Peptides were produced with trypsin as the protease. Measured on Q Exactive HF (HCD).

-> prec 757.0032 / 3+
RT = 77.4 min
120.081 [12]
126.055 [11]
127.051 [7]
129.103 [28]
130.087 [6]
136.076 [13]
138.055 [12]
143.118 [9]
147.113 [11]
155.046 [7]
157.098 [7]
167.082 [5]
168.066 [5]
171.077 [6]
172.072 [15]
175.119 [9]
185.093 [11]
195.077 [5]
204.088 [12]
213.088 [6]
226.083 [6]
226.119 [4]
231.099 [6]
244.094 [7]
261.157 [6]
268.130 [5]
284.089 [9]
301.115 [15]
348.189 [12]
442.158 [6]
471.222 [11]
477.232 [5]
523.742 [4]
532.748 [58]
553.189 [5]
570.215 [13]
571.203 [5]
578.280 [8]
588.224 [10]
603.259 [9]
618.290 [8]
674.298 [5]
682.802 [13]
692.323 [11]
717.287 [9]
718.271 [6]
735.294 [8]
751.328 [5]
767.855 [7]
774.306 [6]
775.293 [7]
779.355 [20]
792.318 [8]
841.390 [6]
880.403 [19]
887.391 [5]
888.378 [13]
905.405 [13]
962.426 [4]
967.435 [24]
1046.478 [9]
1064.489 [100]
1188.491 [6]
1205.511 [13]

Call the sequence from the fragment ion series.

Precursor: m/z 757.0032; charge: 3+; neutral mass: 2267.988 Da.

y ladder as read from the C-terminus, with water plus a proton (19.018) as the base:
y1 147.113: +128.095 = K
y2 261.157: +114.044 = N
y3 348.189: +87.032 = S
y4 477.232: +129.043 = E
y5 578.280: +101.048 = T
y6 692.323: +114.043 = N
y7 779.355: +87.032 = S
y8 880.403: +101.048 = T
y9 967.435: +87.032 = S
y10 1064.489: +97.054 = P
Last y ion to MH+: 1204.51 = a stretch of undetermined residues

Beginning at a proton (1.007), read the b ions from the N-terminus:
b2 231.099: +230.092 = possibly E + T, or M + V
b ion 588.224: +357.125 = a stretch of undetermined residues
b ion 735.294: +147.070 = F
b ion 792.318: +57.024 = G
b ion 905.405: +113.087 = L/I
b ion 962.426: +57.021 = G
b ion 1205.511: +243.085 = possibly D + Q, or E + N, or G + W

Result: (230.092 Da)(357.125 Da)FGLG(243.085 Da)PSTSNTESNK, incomplete where a mass is shown. Leu and Ile weigh the same, so both are written L.

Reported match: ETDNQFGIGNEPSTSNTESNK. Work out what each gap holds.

230.092: ET, 230.090 by calculation
357.125: DNQ, 357.128 by calculation
243.085: NE, 243.086 by calculation
Its calculated mass is 2267.978 Da, and the precursor gives 2267.988.

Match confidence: confident, 99%
Peak assignments: 120.081 -> imm. F | 129.103 -> y1-H2O+ | 130.087 -> y1-NH3+ | 147.113 -> y1+ | 157.098 -> PS-CO internal | 167.082 -> PS-H2O internal | 172.072 -> GN internal | 185.093 -> PS internal | 213.088 -> b2-H2O+ | 226.083 -> NE-H2O internal | 231.099 -> b2+ | 244.094 -> NE internal | 261.157 -> y2+ | 301.115 -> GNE internal | 348.189 -> y3+ | 442.158 -> b4-H2O+ | 477.232 -> y4+ | 523.742 -> y10-H2O++ | 532.748 -> y10++ | 570.215 -> b5-H2O+ | 571.203 -> b5-NH3+ | 578.280 -> y5+ | 588.224 -> b5+ | 682.802 -> y13++ | 692.323 -> y6+ | 717.287 -> b6-H2O+ | 718.271 -> b6-NH3+ | 735.294 -> b6+ | 751.328 -> precursor-NH3+++ | 767.855 -> y15++ | 774.306 -> b7-H2O+ | 775.293 -> b7-NH3+ | 779.355 -> y7+ | 792.318 -> b7+ | 841.390 -> y16++ | 880.403 -> y8+ | 887.391 -> b8-H2O+ | 888.378 -> b8-NH3+ | 905.405 -> b8+ | 962.426 -> b9+ | 967.435 -> y9+ | 1046.478 -> y10-H2O+ | 1064.489 -> y10+ | 1188.491 -> b11-NH3+ | 1205.511 -> b11+